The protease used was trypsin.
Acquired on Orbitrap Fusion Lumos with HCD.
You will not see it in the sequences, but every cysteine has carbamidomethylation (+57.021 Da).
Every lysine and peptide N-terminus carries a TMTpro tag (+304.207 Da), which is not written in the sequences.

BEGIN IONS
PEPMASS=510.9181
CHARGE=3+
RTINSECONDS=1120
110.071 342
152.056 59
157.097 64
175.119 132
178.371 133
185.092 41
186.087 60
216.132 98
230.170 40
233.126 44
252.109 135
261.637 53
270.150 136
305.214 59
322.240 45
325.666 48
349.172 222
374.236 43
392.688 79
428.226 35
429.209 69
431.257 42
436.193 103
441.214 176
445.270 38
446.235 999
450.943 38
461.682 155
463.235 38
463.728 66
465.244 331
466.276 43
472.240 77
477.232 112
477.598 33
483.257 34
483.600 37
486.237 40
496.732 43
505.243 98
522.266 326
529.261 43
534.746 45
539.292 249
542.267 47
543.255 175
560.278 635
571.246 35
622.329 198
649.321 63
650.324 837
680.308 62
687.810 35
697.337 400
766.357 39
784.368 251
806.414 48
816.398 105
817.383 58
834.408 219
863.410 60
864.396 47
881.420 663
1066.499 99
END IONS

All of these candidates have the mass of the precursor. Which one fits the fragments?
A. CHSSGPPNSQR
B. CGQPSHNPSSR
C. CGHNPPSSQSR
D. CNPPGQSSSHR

Option B, CGQPSHNPSSR. Matching the b and y ions to the spectrum gives 3 for A, 17 for B, 6 for C and 4 for D.

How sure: very high
Peak annotations: 110.071 [imm H], 157.097 [int. PS-CO], 175.119 [y1], 185.092 [int. PS], 186.087 [int. GQ], 252.109 [int. HN], 305.214 [tag ion], 349.172 [y6^2+], 392.688 [y7^2+], 428.226 [y4-H2O], 429.209 [y4-NH3], 436.193 [int. PSHN], 441.214 [y8^2+], 446.235 [y4], 465.244 [b1], 477.232 [b6-H2O^2+], 486.237 [b6^2+], 496.732 [y9-NH3^2+], 505.243 [y9^2+], 522.266 [b2], 534.746 [b7-NH3^2+], 542.267 [y5-H2O], 543.255 [b7^2+], 560.278 [y5], 622.329 [a3], 650.324 [b3], 680.308 [y6-NH3], 697.337 [y6], 766.357 [y7-H2O], 784.368 [y7], 806.414 [a5], 816.398 [b5-H2O], 817.383 [b5-NH3], 834.408 [b5], 863.410 [y8-H2O], 864.396 [y8-NH3], 881.420 [y8], 1066.499 [y10]